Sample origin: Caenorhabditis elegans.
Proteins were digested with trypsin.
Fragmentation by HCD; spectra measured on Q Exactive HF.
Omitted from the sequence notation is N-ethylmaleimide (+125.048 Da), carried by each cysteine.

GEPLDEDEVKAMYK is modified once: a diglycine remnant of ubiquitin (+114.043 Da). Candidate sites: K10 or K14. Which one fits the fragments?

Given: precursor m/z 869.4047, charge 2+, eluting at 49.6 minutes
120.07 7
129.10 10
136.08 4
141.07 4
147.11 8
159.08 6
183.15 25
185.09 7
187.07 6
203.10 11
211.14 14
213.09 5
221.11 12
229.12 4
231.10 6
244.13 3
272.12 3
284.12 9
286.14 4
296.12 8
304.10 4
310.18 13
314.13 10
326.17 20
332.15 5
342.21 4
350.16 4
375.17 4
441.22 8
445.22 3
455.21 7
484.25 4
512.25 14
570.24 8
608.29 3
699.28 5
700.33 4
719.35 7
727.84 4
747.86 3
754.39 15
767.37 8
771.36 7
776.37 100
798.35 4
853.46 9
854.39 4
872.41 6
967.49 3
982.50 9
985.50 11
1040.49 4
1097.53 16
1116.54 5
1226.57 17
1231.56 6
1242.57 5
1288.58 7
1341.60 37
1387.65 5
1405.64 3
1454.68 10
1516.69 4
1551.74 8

K10 bears the modification, and the peptide is GEPLDEDEVK[+114.0429]AMYK. What is seen for y2 at 310.18, y3 at 441.22 and y4 at 512.25 fits K10 and does not fit K14.

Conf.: 0.99
Peak assignments: 147.11 [y1], 310.18 [y2], 441.22 [y3], 512.25 [y4], 754.39 [y5], 853.46 [y6], 982.50 [y7], 1097.53 [y8], 1341.60 [y10], 1454.68 [y11], 727.84 [y11 2+], 1551.74 [y12], 776.37 [y12 2+], 187.07 [b2], 284.12 [b3], 129.10 [y1-H2O], 767.37 [y12-H2O 2+], 159.08 [a2], 183.15 [int(PL-CO)], 211.14 [int(PL)], 229.12 [int(LD)], 326.17 [int(PLD)], 342.21 [int(VK[+114.0429])], 445.22 [int(K[+114.0429]AM)], 455.21 [int(EPLD)], 570.24 [int(PLDED)], 608.29 [int(K[+114.0429]AMY)], 699.28 [int(PLDEDE)], 136.08 [imm. Y]